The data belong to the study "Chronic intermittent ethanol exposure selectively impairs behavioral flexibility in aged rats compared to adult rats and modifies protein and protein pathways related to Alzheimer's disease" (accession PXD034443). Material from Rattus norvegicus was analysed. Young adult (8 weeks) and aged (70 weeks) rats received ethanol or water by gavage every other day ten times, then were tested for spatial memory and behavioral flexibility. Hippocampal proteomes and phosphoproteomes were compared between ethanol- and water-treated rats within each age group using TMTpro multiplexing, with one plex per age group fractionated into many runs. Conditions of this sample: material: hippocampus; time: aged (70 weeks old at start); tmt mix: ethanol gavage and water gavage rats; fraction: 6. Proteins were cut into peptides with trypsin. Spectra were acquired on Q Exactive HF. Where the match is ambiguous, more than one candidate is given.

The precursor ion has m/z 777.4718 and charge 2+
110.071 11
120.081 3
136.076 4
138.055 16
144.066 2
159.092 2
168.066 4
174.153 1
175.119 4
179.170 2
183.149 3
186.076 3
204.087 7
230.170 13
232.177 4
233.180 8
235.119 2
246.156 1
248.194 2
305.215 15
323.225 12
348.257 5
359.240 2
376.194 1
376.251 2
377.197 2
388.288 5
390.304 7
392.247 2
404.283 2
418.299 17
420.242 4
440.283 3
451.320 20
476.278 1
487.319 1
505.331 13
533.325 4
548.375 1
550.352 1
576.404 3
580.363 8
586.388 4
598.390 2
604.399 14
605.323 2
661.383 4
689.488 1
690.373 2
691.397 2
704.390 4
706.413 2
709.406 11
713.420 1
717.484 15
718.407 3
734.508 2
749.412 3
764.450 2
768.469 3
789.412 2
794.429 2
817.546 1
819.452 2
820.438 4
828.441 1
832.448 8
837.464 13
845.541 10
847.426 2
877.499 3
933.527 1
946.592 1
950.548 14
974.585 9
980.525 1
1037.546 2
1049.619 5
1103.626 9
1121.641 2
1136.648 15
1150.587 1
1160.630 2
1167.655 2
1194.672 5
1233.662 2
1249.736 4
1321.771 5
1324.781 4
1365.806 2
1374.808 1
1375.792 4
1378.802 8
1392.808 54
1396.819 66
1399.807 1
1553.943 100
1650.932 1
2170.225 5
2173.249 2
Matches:
1. [TMTpro]-LSVLQEEK[TMTpro] [80%]
2. [TMTpro]-ISVLQEEK[TMTpro] [15%]
Measured neutral mass: 1552.929 Da
Peak assignments (top candidate): cleaved tag 305.215; a1 390.304; b1 418.299; y1 451.320; b2-H2O 487.319; b2 505.331; a3 576.404; y2 580.363; b3-H2O 586.388; b3 604.399; a4 689.488; y3-H2O 691.397; y3 709.406; b4 717.484; p-H2O++ 768.469; a5 817.546; y4-H2O 819.452; y4-NH3 820.438; y4 837.464; b5 845.541; y5-NH3 933.527; a6 946.592; y5 950.548; b6 974.585; y6 1049.619; b7 1103.626; y7 1136.648; p 1553.943
Further peaks fit a co-eluting peptide: [TMTpro]-ANVDK[TMTpro]PGLVDDFK[TMTpro] (3+, m/z 777.46): y2 598.390; b4 704.390; y3 713.420; y4 828.441; y8 1194.672